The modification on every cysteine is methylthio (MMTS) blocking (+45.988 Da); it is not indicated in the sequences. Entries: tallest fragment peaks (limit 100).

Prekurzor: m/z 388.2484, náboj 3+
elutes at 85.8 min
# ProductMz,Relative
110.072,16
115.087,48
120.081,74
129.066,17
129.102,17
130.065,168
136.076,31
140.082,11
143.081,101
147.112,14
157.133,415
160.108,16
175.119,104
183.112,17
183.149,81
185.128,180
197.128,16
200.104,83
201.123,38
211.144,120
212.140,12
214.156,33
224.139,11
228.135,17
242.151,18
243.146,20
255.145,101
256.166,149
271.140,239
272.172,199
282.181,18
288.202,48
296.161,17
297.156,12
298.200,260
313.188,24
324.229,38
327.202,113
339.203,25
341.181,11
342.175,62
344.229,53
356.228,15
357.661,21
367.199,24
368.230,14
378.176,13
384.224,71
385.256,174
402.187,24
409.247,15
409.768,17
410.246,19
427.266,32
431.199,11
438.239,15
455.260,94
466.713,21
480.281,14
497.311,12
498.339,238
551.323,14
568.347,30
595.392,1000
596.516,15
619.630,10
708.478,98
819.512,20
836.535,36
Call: ALAAQLPLIPR - high, 99%
Modified residues: none; Calculated monoisotopic mass: 1161.7234 Da; Precursor mass error: -0.0 ppm; Intensity explained: 82%; Bonds covered: 9 of 10; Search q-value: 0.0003
Fragment assignments: 595.392 y5; 157.133 a2; 298.200 y5(2+); 271.140 internal-AAQ; 498.339 y4; 272.172 y2; 185.128 b2; 385.256 y3; 256.166 b3; 211.144 internal-LP; 327.202 b4; 175.119 y1; 255.145 y2-NH3; 143.081 internal-AA; 708.478 y6; 455.260 b5; 200.104 internal-AQ; 183.149 internal-LP-CO; 384.224 internal-LAAQ; 115.087 internal-AA-CO; 324.229 internal-LPL; 836.535 y7; 214.156 internal-QL-CO; 427.266 a5; 568.347 b6; 339.203 internal-QLP; 313.188 internal-AQL; 819.512 y7-NH3; 242.151 internal-QL; 438.239 b5-NH3; 551.323 b6-NH3; 368.230 y3-NH3

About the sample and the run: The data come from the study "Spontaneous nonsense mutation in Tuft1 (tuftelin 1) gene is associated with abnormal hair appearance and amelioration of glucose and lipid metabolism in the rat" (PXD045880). Source species: Rattus norvegicus. The sample: strain: BXH6 recombinant inbred; material: liver; genotype: Tuft1 nonsense mutant. The protease here was trypsin. Precursors were fragmented using HCD; instrument: Orbitrap Exploris 480.